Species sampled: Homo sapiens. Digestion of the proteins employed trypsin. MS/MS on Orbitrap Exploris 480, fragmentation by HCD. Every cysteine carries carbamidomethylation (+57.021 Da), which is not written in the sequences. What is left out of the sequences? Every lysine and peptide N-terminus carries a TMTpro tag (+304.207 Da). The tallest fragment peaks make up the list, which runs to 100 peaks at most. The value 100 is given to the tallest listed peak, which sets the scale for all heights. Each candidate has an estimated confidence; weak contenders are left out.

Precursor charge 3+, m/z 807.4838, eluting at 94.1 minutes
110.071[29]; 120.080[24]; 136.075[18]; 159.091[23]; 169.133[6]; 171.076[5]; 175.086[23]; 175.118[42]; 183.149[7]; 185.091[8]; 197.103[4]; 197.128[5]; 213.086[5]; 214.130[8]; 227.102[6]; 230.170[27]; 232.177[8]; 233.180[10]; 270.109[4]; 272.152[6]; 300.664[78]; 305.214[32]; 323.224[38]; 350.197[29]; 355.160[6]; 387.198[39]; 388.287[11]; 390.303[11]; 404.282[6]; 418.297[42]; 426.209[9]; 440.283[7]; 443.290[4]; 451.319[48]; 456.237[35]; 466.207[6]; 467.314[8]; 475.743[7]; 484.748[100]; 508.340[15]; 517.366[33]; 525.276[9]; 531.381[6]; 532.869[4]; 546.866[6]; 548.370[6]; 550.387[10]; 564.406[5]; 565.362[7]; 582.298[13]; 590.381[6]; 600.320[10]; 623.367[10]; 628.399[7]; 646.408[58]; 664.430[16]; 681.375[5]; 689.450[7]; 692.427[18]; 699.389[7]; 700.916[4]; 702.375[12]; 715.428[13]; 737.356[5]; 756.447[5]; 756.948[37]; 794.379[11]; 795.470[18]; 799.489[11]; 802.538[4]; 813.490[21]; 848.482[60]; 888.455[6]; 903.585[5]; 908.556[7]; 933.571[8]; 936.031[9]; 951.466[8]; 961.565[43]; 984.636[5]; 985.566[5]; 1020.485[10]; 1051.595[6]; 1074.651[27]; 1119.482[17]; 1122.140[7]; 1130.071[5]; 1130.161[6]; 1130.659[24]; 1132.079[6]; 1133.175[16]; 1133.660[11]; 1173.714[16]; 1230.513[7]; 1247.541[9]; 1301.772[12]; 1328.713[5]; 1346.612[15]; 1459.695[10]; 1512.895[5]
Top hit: LLKEYQELMNVK
Probability correct: 0.99
Formula: C92[13C]21H189N19[15N]6O29S
Monoisotopic mass: 2419.4330 Da
Precursor mass error: -1.4 ppm
Explained intensity: 21%
Precursor neutral mass: 2419.430 Da
Assignments:
imm Y: 136.075
intact tag: 305.214
a1+: 390.303
b1+: 418.297
y1+: 451.319
b2+: 531.381
b4++: 546.866
y2+: 550.387
b5++: 628.399
y3+: 664.430
b6++: 692.427
b7++: 756.948
y4+: 795.470
b8++: 813.490
y5+: 908.556
b10++: 936.031
b11++: 985.566
y8+: 1328.713
b7+: 1512.895